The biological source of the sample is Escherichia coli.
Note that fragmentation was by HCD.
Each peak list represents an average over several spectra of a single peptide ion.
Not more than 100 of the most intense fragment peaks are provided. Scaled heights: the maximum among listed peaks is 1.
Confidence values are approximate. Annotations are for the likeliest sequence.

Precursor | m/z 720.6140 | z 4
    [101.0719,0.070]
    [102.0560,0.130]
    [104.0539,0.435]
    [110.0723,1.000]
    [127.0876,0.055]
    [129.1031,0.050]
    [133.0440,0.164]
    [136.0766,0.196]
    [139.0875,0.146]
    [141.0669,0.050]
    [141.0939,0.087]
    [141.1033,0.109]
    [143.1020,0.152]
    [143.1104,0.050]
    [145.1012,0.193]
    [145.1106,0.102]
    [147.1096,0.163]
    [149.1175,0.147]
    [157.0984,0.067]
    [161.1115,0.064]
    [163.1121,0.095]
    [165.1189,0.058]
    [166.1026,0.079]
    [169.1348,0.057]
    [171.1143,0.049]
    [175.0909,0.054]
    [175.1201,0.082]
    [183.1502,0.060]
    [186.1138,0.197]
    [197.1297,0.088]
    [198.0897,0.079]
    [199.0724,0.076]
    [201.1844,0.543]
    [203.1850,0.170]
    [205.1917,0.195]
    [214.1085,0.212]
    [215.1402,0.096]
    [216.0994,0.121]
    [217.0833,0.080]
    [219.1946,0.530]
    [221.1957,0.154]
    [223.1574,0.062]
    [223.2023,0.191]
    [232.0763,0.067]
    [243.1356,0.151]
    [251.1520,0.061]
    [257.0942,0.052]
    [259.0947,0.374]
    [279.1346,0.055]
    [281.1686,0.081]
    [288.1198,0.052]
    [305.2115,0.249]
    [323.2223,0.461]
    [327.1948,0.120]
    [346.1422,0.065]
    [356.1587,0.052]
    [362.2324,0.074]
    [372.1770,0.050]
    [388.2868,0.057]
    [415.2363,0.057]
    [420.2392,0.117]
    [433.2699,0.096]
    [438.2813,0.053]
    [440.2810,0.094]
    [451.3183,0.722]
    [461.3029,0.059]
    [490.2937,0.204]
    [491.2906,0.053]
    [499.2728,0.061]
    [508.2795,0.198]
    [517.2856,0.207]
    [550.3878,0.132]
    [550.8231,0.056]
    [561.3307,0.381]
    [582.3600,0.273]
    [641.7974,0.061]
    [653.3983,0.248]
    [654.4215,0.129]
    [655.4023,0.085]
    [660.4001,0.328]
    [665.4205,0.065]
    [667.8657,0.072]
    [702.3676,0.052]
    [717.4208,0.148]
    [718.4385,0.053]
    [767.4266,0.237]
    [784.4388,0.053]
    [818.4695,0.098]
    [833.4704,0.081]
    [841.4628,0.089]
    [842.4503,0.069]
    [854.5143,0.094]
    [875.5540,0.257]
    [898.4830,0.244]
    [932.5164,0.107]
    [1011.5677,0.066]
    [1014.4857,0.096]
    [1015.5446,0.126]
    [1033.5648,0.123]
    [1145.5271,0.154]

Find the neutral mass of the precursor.
It is 2878.427 Da, since (m/z − 1.00728) × 4 gives that value.

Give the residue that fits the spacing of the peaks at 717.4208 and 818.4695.
The peaks are 101.0487 apart, matching threonine (T) with residue mass 101.0477.

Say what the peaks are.
* 451.3183 = y1 +K[iTRAQ8plex]
* 582.3600 = y2 +M
* 653.3983 = y3 +A
* 784.4388 = y4 +M
* 841.4628 = y5 +G
* 898.4830 = y6 +G
* 1011.5677 = y7 +L
* 362.2324 = b1 +[iTRAQ8plex]-G
* 490.2937 = b2 +Q
* 561.3307 = b3 +A
* 660.4001 = b4 +V
* 717.4208 = b5 +G
* 818.4695 = b6 +T
* 932.5164 = b7 +N
* 1033.5648 = b8 +T
* 1015.5446 = b8-H2O
* 288.1198 = int SEA
* 101.0719 = Imm-Q
* 102.0560 = Imm-E
* 104.0539 = Imm-M
* 133.0440 = Imm-C(cam)
* 305.2115 = whole tag
* 491.2906 = b2 13C

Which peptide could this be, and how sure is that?
[iTRAQ8plex]-GQAVGTNTIGSSEAC[Carbamidomethyl]MLGGMAMK[iTRAQ8plex] (99%)

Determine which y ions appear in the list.
y1, y2, y3, y4, y5, y6 and y7.